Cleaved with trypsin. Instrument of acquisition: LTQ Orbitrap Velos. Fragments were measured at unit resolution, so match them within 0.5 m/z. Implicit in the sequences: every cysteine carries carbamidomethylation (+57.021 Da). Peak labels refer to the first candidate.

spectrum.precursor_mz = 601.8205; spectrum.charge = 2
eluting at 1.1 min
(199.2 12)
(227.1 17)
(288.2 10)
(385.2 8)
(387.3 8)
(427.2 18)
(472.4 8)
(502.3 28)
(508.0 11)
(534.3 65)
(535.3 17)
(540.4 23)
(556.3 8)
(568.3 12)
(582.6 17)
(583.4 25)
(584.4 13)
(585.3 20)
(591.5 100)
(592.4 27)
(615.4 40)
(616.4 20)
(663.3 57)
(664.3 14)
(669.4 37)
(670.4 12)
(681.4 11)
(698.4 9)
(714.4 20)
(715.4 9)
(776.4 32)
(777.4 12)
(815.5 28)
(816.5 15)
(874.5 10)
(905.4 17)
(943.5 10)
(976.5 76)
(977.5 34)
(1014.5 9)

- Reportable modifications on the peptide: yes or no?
  None to report.

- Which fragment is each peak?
  199.2 a2, 227.1 b2, 427.2 b4, 534.3 y4, 535.3 y4 M+1, 540.4 b5, 663.3 y5, 664.3 y5 M+1, 669.4 b6, 670.4 b6 M+1, 776.4 y6, 777.4 y6 M+1, 905.4 y7, 976.5 y8, 977.5 y8 M+1

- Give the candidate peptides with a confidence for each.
  LIAELEPFDR (prob. 99%)

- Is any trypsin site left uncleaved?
  Zero missed sites.

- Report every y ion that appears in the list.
  y4, y5, y6, y7 and y8.

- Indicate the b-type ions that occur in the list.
  b2, b4, b5 and b6.